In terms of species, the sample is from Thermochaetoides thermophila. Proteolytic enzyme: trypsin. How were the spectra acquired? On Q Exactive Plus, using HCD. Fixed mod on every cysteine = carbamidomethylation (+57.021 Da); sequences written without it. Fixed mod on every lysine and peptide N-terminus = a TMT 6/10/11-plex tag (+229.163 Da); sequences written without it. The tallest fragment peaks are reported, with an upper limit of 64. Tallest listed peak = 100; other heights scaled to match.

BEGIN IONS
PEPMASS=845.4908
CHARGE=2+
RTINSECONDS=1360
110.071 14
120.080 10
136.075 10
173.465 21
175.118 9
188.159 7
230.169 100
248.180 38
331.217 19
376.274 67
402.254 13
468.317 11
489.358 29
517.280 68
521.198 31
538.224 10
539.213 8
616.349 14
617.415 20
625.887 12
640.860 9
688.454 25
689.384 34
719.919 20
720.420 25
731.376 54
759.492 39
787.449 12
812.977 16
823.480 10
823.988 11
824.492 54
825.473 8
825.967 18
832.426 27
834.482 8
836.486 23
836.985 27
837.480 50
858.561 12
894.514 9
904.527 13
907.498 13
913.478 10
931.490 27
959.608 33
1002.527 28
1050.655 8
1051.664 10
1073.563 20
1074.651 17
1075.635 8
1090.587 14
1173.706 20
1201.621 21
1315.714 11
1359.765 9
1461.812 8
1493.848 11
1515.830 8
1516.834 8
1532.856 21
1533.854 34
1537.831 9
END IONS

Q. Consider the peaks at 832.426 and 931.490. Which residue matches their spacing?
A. Peak-to-peak difference 99.064; matches valine (V), residue mass 99.068.

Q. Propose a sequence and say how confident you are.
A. {"TADVDTVAAQLK": "99%"}

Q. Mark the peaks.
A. 230.169 cleaved tag, 331.217 b1+, 376.274 y1+, 402.254 b2+, 489.358 y2+, 517.280 b3+, 616.349 b4+, 617.415 y3+, 688.454 y4+, 731.376 b5+, 759.492 y5+, 832.426 b6+, 836.486 precursor-H2O++, 836.985 precursor-NH3++, 837.480 precursor-NH3++ isotope, 858.561 y6+, 913.478 b7-H2O+, 931.490 b7+, 959.608 y7+, 1002.527 b8+, 1073.563 b9+, 1173.706 y9+, 1201.621 b10+, 1359.765 y11+

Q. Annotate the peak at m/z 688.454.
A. The ion y4+ accounts for m/z 688.454: the last 4 residues (AQLK), charge 1+.

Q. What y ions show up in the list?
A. y1, y2, y3, y4, y5, y6, y7, y9 and y11.

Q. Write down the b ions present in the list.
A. b1, b2, b3, b4, b5, b6, b7, b8, b9 and b10.

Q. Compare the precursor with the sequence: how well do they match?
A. By calculation the m/z is 845.4930, which means an error of -2.6 ppm.